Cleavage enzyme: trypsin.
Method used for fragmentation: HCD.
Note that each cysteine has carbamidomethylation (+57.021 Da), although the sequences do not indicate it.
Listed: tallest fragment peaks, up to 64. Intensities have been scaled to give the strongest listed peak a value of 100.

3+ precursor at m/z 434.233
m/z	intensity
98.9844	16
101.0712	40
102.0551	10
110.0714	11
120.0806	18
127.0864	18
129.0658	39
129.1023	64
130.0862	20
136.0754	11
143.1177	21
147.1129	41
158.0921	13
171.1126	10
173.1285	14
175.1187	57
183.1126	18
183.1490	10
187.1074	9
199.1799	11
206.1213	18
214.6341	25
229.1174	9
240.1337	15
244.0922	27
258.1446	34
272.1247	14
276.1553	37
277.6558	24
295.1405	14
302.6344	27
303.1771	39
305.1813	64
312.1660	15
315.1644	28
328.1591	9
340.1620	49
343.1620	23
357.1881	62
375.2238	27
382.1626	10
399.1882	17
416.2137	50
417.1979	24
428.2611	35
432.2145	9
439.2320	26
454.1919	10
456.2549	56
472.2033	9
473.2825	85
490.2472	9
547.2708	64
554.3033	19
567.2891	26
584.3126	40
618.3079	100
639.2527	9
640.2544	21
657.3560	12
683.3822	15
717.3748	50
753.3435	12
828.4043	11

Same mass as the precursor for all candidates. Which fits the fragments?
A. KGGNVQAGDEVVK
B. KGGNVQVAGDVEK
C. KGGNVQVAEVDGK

Option B. The number of matched b and y ions is 6 for A, 11 for B and 8 for C.

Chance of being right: 99%
Fragment annotation: 101.0712 imm(Q) | 102.0551 imm(E) | 129.1023 y1-H2O | 130.0862 y1-NH3 | 147.1129 y1 | 244.0922 internal-AGD | 258.1446 y2-H2O | 272.1247 internal-GDV | 276.1553 y2 | 328.1591 internal-GGNV | 340.1620 b4-NH3 | 343.1620 internal-VAGD | 357.1881 b4 | 375.2238 y3 | 428.2611 a5 | 439.2320 b5-NH3 | 456.2549 b5 | 490.2472 y4 | 547.2708 y5 | 567.2891 b6-NH3 | 584.3126 b6 | 618.3079 y6 | 683.3822 b7 | 717.3748 y7 | 828.4043 y8-NH3